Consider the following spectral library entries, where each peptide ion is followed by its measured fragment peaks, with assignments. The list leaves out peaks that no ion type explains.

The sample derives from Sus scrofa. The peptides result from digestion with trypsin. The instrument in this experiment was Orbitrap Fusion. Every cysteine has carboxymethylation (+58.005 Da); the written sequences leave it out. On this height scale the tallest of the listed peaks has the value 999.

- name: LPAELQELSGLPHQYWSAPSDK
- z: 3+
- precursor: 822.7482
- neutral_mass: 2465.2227
#ProductMz,Abund,ion
785.391,999,y21^3+ isotope
785.056,531,y21^3+
1315.619,484,y11
658.313,483,y11^2+
446.224,407,y4
972.470,405,y17^2+ isotope
1093.530,352,y19^2+ isotope
411.225,330,b4
953.448,328,y8
908.443,300,y16^2+ isotope
298.140,289,int(PAE)
787.376,259,y14^2+ isotope
971.976,253,y17^2+
843.411,245,y15^2+
907.940,240,y16^2+
1128.556,236,y20^2+
1028.501,236,y18^2+
1081.513,225,y9
183.149,222,a2
790.378,216,y7
786.880,198,y14^2+
1218.573,194,y10
604.301,194,y6
668.326,148,int(PAELQE)
963.446,148,y17-NH3^2+
211.145,145,b2
1093.021,137,y19^2+
1064.482,129,y9-NH3
817.068,121,parent-NH3^3+
757.400,119,b14^2+
524.309,102,b5
282.182,96,b3
Assignment confidence: 99%

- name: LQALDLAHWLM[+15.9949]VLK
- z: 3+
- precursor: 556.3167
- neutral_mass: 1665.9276
#ProductMz,Abund,ion
713.400,999,y12^2+
768.916,430,y13-NH3^2+
242.149,407,b2
681.403,332,y12-CH4SO^2+
621.339,257,y10^2+
942.521,213,y7
225.123,197,b2-NH3
300.155,184,int(ALD)
677.881,183,y11^2+
805.462,174,y6
147.112,136,y1
1013.563,132,y8
471.764,131,y7^2+
260.197,123,y2
507.283,118,y8^2+
777.427,116,y13^2+
564.324,115,y9^2+ isotope
878.526,113,y7-CH4SO
619.386,103,y5
563.824,93,y9^2+
313.185,76,b3
1241.662,74,y10
413.240,63,int(ALDL)
439.765,58,y7-CH4SO^2+
1126.641,55,y9
768.418,50,y13-H2O^2+
950.561,50,y8-CH4SO isotope
506.304,47,y4
359.265,45,y3
949.561,44,y8-CH4SO
214.155,39,a2
Assignment confidence: 99%

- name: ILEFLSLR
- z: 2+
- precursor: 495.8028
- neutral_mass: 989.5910
#ProductMz,Abund,ion
764.432,999,y6
199.180,626,a2
635.389,483,y5
877.515,307,y7
227.175,304,b2
488.319,193,y4
120.081,164,immonium F
375.235,160,y3
175.119,127,y1
Assignment confidence: 90%
Lower-ranked matches: LLEFLSLR 10%

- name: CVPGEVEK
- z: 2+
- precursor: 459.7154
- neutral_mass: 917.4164
#ProductMz,Abund,ion
233.097,999,a2
658.346,716,y6
129.103,439,y1-H2O
329.677,392,y6^2+
147.114,321,y1
130.087,160,y1-NH3
561.292,154,y5
261.092,105,b2
512.240,103,int(PGEVE)
383.197,90,int(VPGE)
284.126,86,int(PGE)
102.055,72,immonium E
134.028,71,a1
276.159,46,y2
258.143,45,y2-H2O
Assignment confidence: 90%

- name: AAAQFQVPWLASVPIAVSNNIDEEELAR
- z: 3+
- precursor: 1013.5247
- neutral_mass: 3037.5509
#ProductMz,Abund,ion
1669.827,999,y15
1289.597,839,y11
835.429,767,y15^2+
716.377,734,b7
1388.665,438,y12
861.399,381,y7
1202.574,364,y10
282.181,361,int(PIA)
1088.524,303,y9
1459.696,251,y13
974.494,217,y8
1652.827,209,y15-NH3
999.501,200,b9
1112.584,186,b10
1252.647,171,b12-H2O
1183.625,170,b11
1351.718,167,b13-H2O
617.310,159,b6
1272.595,150,y11-NH3
246.155,127,y2
Assignment confidence: 99%